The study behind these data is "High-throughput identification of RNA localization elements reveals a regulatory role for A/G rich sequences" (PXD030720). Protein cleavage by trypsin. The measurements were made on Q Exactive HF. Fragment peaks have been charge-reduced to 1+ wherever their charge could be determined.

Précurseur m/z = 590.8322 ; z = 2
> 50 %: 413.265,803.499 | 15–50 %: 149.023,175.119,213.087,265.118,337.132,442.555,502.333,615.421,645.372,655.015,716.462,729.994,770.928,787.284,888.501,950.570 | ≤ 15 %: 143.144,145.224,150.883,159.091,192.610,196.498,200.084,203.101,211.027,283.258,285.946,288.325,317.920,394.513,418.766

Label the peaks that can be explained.
y1 at 175.12, y4 at 502.33, y5 at 615.42, y6 at 716.46, y7 at 803.50, y8 at 950.57, b2-18 at 213.09, a2 at 203.10

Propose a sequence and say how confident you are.
ETFSTLTLLR
Confidence: 99%

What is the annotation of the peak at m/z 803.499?
The ion y7 gives the peak at m/z 803.499; it corresponds to the last 7 residues (STLTLLR), charge 1+.

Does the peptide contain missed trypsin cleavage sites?
No site was missed.

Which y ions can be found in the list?
y1, y4, y5, y6, y7 and y8.